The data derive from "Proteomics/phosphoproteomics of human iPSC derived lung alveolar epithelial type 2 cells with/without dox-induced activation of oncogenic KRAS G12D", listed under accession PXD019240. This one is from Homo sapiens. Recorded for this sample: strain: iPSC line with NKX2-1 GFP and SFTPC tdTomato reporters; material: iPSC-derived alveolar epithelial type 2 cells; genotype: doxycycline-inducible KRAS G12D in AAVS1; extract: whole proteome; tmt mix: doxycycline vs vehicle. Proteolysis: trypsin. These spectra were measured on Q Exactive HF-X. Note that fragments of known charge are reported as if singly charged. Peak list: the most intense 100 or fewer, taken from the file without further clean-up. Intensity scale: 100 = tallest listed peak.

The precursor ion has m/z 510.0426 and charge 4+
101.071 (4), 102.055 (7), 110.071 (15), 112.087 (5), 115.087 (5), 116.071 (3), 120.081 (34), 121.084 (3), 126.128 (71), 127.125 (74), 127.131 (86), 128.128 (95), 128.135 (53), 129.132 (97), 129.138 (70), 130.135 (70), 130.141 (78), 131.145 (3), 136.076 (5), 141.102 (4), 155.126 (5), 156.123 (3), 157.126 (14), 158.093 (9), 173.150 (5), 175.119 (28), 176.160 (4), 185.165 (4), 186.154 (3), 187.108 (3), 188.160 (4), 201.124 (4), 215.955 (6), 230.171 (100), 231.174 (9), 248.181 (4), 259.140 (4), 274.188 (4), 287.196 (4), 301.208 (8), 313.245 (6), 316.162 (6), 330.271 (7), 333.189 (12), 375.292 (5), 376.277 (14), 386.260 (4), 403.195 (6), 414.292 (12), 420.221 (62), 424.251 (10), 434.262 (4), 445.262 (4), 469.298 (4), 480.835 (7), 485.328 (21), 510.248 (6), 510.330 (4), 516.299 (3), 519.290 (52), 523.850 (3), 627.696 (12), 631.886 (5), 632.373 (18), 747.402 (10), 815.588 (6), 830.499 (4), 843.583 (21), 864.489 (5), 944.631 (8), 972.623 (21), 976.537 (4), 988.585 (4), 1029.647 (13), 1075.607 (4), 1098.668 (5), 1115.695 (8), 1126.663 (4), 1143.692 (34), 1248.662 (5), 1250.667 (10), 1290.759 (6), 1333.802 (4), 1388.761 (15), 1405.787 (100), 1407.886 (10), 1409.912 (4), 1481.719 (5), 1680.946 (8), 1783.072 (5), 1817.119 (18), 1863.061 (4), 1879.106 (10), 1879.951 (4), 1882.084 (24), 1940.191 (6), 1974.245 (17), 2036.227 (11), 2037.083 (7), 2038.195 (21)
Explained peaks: 175.119 (y1), 333.189 (y3), 420.221 (y4), 519.290 (y5), 632.373 (y6), 747.402 (y7), 843.583 (b3), 972.623 (b4), 1029.647 (b5), 1143.692 (b6), 1290.759 (b7), 1405.787 (b8), 158.093 (y1-NH3), 259.140 (y2-NH3), 316.162 (y3-NH3), 403.195 (y4-NH3), 469.298 (b2-NH3), 1126.663 (b6-NH3), 1388.761 (b8-NH3), 330.271 (a1), 815.588 (a3), 944.631 (a4), 1115.695 (a6), 187.108 (internal-VS), 101.071 (immonium Q), 102.055 (immonium E), 112.087 (immonium R-NH3), 120.081 (immonium F), 230.171 (tag ion), 126.128 (reporter), 127.125 (reporter), 127.131 (reporter), 128.128 (reporter), 128.135 (reporter), 129.132 (reporter), 129.138 (reporter), 130.135 (reporter), 130.141 (reporter), 131.145 (reporter), 121.084 (immonium F iso1), 231.174 (tag ion iso1)
Assignment: K[TMT6plex]QK[TMT6plex]EGNFDIVSGTR - 80%; else [TMT6plex]-KQK[TMT6plex]EGNFDIVSGTR - 15%
From protein: Dolichol-phosphate mannosyltransferase subunit 1 (DPM1, O60762)
Species: Homo sapiens
Neutral mass: 2036.141 Da